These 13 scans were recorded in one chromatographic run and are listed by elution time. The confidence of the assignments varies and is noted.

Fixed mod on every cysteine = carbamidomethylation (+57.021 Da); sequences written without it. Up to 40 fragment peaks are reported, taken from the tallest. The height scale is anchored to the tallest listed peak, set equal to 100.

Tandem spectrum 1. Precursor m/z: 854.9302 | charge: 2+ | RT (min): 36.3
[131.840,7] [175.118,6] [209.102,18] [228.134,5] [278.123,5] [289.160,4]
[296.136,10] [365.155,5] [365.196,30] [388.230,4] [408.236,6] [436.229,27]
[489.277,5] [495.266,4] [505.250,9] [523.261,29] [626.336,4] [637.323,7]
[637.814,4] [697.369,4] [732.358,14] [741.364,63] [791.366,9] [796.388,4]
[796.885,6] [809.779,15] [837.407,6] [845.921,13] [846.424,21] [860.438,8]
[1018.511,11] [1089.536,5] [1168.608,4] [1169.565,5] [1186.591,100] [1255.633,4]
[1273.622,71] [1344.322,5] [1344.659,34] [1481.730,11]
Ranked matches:
1. VQHASPAGTYAHTVNR [0.99]
Assignments:
ion	m/z
y1	175.12
y2	289.16
y3	388.23
y4	489.28
y5	626.34
y6	697.37
y7	860.44
y9	1018.51
y10	1089.54
y11	1186.59
y12	1273.62
y12^2	637.32
y13	1344.66
y14	1481.73
y14^2	741.36
b2	228.13
b3	365.20
b4	436.23
b5	523.26
y11-NH3	1169.57
y12-H2O	1255.63
y14-H2O^2	732.36
y15-H2O^2	796.39
y15-NH3^2	796.89
b5-H2O	505.25
a4	408.24
a5	495.27
precursor-H2O^2	845.92
precursor-NH3^2	846.42
internal HA	209.10
internal HAS-H2O	278.12
internal HAS	296.14

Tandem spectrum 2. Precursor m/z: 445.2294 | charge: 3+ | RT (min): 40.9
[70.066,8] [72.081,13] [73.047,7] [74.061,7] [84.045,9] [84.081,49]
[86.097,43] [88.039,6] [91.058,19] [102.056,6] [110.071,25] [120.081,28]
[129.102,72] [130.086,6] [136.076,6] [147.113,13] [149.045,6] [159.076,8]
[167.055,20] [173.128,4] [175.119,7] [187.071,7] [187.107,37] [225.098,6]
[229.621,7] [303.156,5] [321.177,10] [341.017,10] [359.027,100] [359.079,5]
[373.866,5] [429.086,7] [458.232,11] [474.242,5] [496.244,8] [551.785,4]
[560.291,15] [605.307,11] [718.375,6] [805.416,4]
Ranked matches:
1. DVKGESLFHSSK [0.99]
Assignments:
ion	m/z
y1	147.11
y1^2	74.06
y3	321.18
y4	458.23
y4^2	229.62
y5	605.31
y5^2	303.16
y6	718.38
y7	805.42
y9^2	496.24
y10^2	560.29
y10^3	373.87
y1-H2O	129.10
y1-NH3	130.09
y10-NH3^2	551.79
a1	88.04
a2	187.11
internal GE-CO	159.08
internal GE	187.07
internal HS	225.10
Imm-V	72.08
Imm-E-H2O	84.05
Imm-K-NH3	84.08
Imm-L/I	86.10
Imm-E	102.06
Imm-H	110.07
Imm-F	120.08

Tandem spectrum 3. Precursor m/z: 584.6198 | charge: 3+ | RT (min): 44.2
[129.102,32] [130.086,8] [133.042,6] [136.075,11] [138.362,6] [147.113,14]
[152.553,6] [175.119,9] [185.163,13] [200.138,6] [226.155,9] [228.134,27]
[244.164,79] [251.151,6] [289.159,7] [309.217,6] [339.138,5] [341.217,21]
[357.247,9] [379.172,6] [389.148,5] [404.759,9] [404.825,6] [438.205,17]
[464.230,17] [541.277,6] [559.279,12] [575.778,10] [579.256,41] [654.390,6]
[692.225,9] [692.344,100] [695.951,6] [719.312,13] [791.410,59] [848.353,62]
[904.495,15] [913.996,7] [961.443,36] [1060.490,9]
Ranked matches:
1. KTNQSCELVIDSTEK [0.99]
Assignments:
ion	m/z
y1	147.11
y4	464.23
y5	579.26
y6	692.34
y7	791.41
y8	904.50
b5	559.28
b6	719.31
b7	848.35
b8	961.44
b9	1060.49
y1-H2O	129.10
y1-NH3	130.09
b5-H2O	541.28
Imm-C(cam)	133.04

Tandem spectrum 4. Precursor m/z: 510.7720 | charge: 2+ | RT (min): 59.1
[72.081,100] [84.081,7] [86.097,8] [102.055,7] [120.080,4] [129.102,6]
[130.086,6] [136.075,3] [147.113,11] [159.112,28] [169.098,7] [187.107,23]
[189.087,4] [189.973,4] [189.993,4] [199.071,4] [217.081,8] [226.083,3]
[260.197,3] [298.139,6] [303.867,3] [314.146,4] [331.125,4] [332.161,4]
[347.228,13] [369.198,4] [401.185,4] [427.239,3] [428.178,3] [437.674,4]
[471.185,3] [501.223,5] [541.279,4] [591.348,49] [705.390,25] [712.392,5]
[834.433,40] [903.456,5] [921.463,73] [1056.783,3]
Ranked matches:
1. VSENPFSIK [0.99]
Assignments:
ion	m/z
y1	147.11
y2	260.20
y3	347.23
y5	591.35
y6	705.39
y7	834.43
y8	921.46
b2	187.11
y1-H2O	129.10
y1-NH3	130.09
y8-H2O	903.46
b2-H2O	169.10
b3-H2O	298.14
a2	159.11
internal SE-CO	189.09
internal SE-H2O	199.07
internal SE	217.08
internal SEN	331.13
internal PFS	332.16
internal SENP	428.18
Imm-V	72.08
Imm-K-NH3	84.08
Imm-L/I	86.10
Imm-E	102.06
Imm-F	120.08

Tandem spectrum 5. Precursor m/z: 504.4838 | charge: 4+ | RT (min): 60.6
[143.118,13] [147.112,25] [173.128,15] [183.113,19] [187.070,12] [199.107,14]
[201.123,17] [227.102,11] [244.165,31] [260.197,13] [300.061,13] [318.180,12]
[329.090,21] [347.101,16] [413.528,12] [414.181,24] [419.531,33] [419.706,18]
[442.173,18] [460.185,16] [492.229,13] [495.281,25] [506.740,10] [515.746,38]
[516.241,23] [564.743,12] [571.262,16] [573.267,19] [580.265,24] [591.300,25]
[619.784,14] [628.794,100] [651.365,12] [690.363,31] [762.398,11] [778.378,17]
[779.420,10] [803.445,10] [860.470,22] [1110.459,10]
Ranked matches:
1. ECGILADPEGPFRECHK [0.90]
Assignments:
ion	m/z
y1	147.11
y8^2	515.75
y9^2	580.27
y10^2	628.79
y10^3	419.53
b3	347.10
b4	460.19
b5	573.27
y8-H2O^2	506.74
y9-H2O^2	571.26
y10-H2O^2	619.78
b3-H2O	329.09
b4-H2O	442.17
internal AD	187.07
internal PE-CO	199.11
internal PE	227.10

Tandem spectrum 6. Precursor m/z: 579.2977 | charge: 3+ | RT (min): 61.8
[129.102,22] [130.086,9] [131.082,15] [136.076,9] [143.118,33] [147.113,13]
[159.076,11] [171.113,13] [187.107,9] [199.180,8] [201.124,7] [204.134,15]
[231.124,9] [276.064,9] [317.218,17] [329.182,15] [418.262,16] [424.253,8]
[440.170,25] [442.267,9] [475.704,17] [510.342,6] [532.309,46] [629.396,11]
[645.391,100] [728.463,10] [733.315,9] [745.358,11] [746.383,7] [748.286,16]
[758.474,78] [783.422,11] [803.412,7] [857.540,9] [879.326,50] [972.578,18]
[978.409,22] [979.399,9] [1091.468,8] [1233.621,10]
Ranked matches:
1. MNKETCDVIINTLGK [0.99]
Assignments:
ion	m/z
y1	147.11
y2	204.13
y3	317.22
y4	418.26
y5	532.31
y6	645.39
y7	758.47
y8	857.54
y9	972.58
b7	879.33
b7^2	440.17
b8	978.41
y1-H2O	129.10
y1-NH3	130.09
y2-NH3	187.11
y4-NH3^2	201.12
internal LG-CO	143.12
internal LG	171.11
internal CD	276.06
internal INT	329.18
internal IINT	442.27

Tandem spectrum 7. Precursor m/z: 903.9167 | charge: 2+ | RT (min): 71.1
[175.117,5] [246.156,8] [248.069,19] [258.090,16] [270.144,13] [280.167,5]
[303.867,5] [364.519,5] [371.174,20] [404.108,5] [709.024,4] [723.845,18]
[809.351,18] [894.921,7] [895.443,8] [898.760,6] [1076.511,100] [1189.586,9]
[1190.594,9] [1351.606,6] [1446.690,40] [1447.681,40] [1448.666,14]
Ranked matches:
1. SCLPCLPAVSCSTGAAR [0.90]
Assignments:
ion	m/z
y1	175.12
y2	246.16
y8	809.35
y11	1076.51
y12	1189.59
y14	1446.69
y14^2	723.85
b2	248.07
precursor-H2O^2	894.92
internal PC	258.09
internal CLP	371.17
y12 iso1	1190.59
y14 iso1	1447.68

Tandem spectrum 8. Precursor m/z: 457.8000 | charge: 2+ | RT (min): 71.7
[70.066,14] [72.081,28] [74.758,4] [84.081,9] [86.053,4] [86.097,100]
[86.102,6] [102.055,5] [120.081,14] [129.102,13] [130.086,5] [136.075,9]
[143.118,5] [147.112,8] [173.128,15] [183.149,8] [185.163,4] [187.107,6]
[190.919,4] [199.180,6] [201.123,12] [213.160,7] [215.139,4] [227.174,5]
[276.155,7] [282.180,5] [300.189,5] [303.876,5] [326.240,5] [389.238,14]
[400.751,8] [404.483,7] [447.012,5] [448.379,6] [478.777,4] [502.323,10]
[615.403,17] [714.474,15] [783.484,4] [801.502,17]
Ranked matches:
1. ISVLLLEK [0.50]
2. LSVLLLEK [0.50]
The sequence fits with Ile and with Leu.
Assignments for the leading candidate:
ion	m/z
y1	147.11
y2	276.16
y3	389.24
y4	502.32
y5	615.40
y6	714.47
y7	801.50
b2	201.12
b3	300.19
y1-H2O	129.10
y1-NH3	130.09
y7-H2O	783.48
b3-H2O	282.18
a2	173.13
internal VL-CO	185.16
internal SV	187.11
internal LL-CO	199.18
internal VL	213.16
internal LL	227.17
internal VLL	326.24
Imm-V	72.08
Imm-K-NH3	84.08
Imm-L/I	86.10
Imm-E	102.06

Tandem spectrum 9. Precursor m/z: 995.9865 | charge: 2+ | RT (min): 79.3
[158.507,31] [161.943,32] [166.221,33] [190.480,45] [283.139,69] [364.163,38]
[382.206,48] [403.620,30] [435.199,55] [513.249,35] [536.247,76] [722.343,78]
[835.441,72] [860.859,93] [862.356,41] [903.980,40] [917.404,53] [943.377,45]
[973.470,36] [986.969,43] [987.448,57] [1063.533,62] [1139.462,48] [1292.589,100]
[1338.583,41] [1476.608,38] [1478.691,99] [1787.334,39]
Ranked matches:
1. VPNAMSVNDEVLSVTACGK [0.90]
Assignments:
ion	m/z
y3	364.16
y4	435.20
y5	536.25
y7	722.34
y8	835.44
y10	1063.53
y12	1292.59
y14	1478.69
b4	382.21
b5	513.25
precursor-H2O^2	986.97
precursor-NH3^2	987.45
internal PNA	283.14

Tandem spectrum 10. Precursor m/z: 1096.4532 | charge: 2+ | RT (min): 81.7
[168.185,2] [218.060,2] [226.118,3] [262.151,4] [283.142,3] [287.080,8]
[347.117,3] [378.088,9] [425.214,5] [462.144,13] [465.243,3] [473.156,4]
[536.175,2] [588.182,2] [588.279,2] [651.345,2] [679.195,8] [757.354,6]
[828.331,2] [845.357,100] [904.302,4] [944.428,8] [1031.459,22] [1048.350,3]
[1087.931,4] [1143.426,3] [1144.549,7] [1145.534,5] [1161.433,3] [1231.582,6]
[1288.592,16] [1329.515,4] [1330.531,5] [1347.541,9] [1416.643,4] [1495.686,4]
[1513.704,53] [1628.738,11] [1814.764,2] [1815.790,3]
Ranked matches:
1. GCCWDPQGSISVPCYYSR [0.99]
Assignments:
ion	m/z
y2	262.15
y3	425.21
y4	588.28
y6	845.36
y7	944.43
y8	1031.46
y9	1144.55
y10	1231.58
y11	1288.59
y12	1416.64
y13	1513.70
y13^2	757.35
y14	1628.74
b2	218.06
b3	378.09
b5	679.20
b7	904.30
b9	1048.35
b10	1161.43
b12	1347.54
y6-NH3	828.33
y13-H2O	1495.69
b10-H2O	1143.43
b12-H2O	1329.52
b12-NH3	1330.53
precursor-NH3^2	1087.93
internal PQ	226.12
internal PQG	283.14
internal CW	347.12
internal CWD	462.14

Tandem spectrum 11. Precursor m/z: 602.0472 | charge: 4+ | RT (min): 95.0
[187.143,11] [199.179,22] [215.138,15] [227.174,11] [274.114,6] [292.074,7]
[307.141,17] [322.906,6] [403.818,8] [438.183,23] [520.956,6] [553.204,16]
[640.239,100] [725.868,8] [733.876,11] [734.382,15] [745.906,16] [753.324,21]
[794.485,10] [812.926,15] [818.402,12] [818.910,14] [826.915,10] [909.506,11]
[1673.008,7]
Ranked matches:
1. IIIHGFIDKGEENWLSDMCK [0.90]
Assignments:
ion	m/z
y2	307.14
y3	438.18
y4	553.20
y5	640.24
y6	753.32
b2	227.17
b7	794.49
b8	909.51
b13^2	733.88
b14^2	826.92
b14-NH3^2	818.40
a2	199.18
internal MC	292.07
b13^2 iso1	734.38
b14-NH3^2 iso1	818.91

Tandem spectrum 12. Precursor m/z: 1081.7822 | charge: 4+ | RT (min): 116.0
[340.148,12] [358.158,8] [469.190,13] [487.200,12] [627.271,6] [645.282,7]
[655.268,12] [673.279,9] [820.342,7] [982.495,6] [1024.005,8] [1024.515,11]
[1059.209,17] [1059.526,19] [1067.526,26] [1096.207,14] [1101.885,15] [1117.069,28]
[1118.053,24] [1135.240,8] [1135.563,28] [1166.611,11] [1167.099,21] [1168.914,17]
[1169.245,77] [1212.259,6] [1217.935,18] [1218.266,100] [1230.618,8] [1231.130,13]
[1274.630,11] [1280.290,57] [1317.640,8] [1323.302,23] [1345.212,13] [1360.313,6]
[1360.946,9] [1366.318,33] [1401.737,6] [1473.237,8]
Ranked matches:
1. EVEEWFTTQTEELNKQVVSSSEQLQSCQAEIIELRR [0.90]
Assignments:
ion	m/z
y17^2	1024.01
y18^2	1067.53
y19^2	1117.07
y20^2	1166.61
y21^2	1230.62
y29^3	1135.24
y30^3	1168.91
y31^3	1217.94
b3	358.16
b4	487.20
b5	673.28
b6	820.34
b3-H2O	340.15
b4-H2O	469.19
b5-H2O	655.27
a5	645.28
y17^2 iso1	1024.52
y21^2 iso1	1231.13

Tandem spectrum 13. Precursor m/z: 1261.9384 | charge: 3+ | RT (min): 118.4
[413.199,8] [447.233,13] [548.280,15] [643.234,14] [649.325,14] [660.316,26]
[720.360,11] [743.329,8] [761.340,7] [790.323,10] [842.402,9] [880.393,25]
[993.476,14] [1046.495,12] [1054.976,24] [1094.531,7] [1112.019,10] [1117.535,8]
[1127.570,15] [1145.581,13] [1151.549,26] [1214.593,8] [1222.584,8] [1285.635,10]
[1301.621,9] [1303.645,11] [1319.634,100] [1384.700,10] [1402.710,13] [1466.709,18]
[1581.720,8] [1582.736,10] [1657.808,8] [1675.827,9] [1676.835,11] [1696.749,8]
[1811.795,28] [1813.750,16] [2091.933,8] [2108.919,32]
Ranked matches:
1. LATPAQFSETVSAVCLPTVDDDFPAGTLCATTGWGK [0.99]
Assignments:
ion	m/z
y4	447.23
y5	548.28
y6	649.33
y7	720.36
y8	880.39
y9	993.48
y10	1094.53
y11	1151.55
y12	1222.58
y13	1319.63
y13^2	660.32
y14	1466.71
y15	1581.72
y16	1696.75
y17	1811.80
y20	2108.92
y20^2	1054.98
b10	1046.50
b11	1145.58
b13	1303.65
b14	1402.71
b16	1675.83
y13-H2O	1301.62
y20-NH3	2091.93
b11-H2O	1127.57
b12-H2O	1214.59
b13-H2O	1285.64
b14-H2O	1384.70
b16-H2O	1657.81
internal PTVD	413.20
y15 iso1	1582.74
b16 iso1	1676.84

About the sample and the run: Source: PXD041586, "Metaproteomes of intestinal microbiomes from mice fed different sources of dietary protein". The sample: strain: C57BL/6J; material: feces; treatment: 20% casein protein diet. Cleaved with trypsin. Fragmentation: HCD; instrument: Q Exactive HF.